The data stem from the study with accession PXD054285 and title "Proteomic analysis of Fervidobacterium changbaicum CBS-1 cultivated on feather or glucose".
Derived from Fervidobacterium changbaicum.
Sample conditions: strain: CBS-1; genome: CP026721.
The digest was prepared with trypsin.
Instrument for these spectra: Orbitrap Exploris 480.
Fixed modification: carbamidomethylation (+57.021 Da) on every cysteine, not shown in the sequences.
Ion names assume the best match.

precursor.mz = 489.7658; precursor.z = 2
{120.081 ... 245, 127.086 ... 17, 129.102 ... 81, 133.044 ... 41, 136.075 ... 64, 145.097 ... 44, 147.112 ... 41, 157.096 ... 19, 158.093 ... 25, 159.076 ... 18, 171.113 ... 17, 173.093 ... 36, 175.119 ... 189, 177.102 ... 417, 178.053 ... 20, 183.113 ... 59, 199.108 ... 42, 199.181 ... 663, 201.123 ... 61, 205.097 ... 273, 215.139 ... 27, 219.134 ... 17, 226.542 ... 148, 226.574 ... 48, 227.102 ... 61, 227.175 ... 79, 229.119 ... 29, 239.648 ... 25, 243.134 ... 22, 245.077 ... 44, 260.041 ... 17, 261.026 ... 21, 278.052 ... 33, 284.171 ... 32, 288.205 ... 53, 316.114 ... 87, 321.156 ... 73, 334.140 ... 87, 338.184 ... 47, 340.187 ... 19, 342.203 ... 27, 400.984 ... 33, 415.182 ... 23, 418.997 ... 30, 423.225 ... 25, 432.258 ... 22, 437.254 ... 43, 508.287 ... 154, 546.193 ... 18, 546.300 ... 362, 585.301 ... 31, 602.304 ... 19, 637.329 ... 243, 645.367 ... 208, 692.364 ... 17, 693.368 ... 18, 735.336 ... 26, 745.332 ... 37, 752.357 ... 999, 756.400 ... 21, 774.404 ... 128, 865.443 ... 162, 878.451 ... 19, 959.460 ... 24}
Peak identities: y1 = 175.119, y2 = 338.184, y3 = 437.254, y4 = 508.287, y5 = 637.329, y6 = 752.357, y7 = 865.443, b2 = 227.175, b3 = 342.203, y1-NH3 = 158.093, y2-NH3 = 321.156, y6-NH3 = 735.336, a2 = 199.181, internal AV = 171.113, internal ID-CO = 201.123, internal ID = 229.119, internal DE = 245.077, internal DEA = 316.114, internal DEAV = 415.182, imm(Y) = 136.075
Top hit: LIDEAVYR 0.99
Mods: none
Monoisotopic mass: 977.5182 Da
Precursor error: -1.2 ppm
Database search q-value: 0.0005
Protein's organism: Fervidobacterium changbaicum
Order taken from the database: none